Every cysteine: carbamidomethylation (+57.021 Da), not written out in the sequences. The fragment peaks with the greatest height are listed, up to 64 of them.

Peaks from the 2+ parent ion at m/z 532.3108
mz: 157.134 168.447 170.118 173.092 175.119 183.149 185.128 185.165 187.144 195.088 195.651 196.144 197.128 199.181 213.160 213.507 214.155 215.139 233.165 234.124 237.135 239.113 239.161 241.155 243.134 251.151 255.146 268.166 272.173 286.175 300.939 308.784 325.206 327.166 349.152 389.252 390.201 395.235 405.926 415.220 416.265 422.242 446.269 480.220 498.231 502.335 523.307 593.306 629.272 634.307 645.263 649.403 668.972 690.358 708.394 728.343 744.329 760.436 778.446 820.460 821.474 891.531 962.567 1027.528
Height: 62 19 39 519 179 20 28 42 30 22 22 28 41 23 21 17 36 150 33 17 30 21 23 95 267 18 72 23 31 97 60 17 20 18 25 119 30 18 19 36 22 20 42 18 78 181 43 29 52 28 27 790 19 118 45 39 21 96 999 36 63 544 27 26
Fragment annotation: [(175.119, "y(1)"), (389.252, "y(2)"), (502.335, "y(3)"), (649.403, "y(4)"), (325.206, "y(4)^2"), (778.446, "y(5)"), (891.531, "y(6)"), (446.269, "y(6)^2"), (962.567, "y(7)"), (173.092, "b(2)"), (286.175, "b(3)"), (415.220, "b(4)"), (760.436, "y(5)-18"), (268.166, "b(3)-18"), (523.307, "prec-18^2"), (157.134, "internal AI-28"), (185.128, "internal AI"), (215.139, "internal IE-28"), (243.134, "internal IE"), (390.201, "internal IEF")]
Peptide matches: {"TAIEFLK(hib)R": "probable"}
Chemical formula: C49H82N12O14
Precursor error: -0.3 ppm
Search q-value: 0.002

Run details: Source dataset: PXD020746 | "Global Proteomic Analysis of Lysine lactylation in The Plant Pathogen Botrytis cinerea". Experimental condition: organism: Botrytis cinerea; strain: B05.10; material: mycelium; genotype: wild type; medium: YEPD; extract: anti-lactyllysine enriched tryptic peptides. Protease for the digest: trypsin. Measured on Q Exactive HF (HCD).